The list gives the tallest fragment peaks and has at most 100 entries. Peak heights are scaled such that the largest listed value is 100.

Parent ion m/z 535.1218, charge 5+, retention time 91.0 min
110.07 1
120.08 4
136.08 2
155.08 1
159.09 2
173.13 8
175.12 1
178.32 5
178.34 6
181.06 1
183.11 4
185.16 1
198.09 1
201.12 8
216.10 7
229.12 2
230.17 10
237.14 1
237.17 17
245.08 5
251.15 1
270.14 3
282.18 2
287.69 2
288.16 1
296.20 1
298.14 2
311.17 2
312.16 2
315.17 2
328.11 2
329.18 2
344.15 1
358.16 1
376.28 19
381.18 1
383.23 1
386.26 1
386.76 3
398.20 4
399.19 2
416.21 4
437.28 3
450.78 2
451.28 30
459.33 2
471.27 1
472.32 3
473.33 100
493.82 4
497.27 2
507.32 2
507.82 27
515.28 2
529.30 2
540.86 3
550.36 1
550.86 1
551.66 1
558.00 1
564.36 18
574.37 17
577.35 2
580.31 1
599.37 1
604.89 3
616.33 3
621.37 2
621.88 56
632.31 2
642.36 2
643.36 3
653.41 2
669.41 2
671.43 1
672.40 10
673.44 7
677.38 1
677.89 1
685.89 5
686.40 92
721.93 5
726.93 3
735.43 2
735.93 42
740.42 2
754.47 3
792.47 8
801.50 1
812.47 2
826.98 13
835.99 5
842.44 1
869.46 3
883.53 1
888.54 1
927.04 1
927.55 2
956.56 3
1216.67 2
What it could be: {"[+229.1629]-AK[+229.1629]NEILDEVISLSQVTPK[+229.1629]": "99%"}
Modifications: a TMT 6/10/11-plex tag on the N-terminus, a TMT 6/10/11-plex tag on K2 and a TMT 6/10/11-plex tag on K18
Theoretical neutral mass: 2670.5776 Da
Matched intensity: 78%
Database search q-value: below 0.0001
Assigned peaks:
mz,ion
173.13,int(IS-CO)
183.11,int(IS-H2O)
198.09,int(SQ-H2O)
201.12,int(IS)
216.10,int(SQ)
229.12,int(LD)
230.17,cleaved tag
237.17,y_2^2
245.08,int(DE)
270.14,int(SLS-H2O)
287.69,y_3^2
288.16,int(SLS)
311.17,int(LSQ-H2O)
315.17,int(SQV)
329.18,int(LSQ)
344.15,int(DEV)
376.28,y_1
386.76,b_3^2
416.21,int(SLSQ)
451.28,b_4^2
473.33,y_2
507.82,b_5^2
564.36,b_6^2
574.37,y_3
621.88,b_7^2
673.44,y_4
686.40,b_8^2
726.93,b_9-H2O^2
735.93,b_9^2
792.47,b_10^2
801.50,y_5
826.98,b_11-H2O^2
835.99,b_11^2
888.54,y_6
927.04,b_13-H2O^2

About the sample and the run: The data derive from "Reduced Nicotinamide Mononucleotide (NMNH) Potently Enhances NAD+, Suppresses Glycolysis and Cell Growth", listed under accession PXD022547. organism=Homo sapiens. Conditions of this sample: material: cultured cells. Enzyme: trypsin. Spectra from Orbitrap Fusion Lumos, fragmentation method HCD.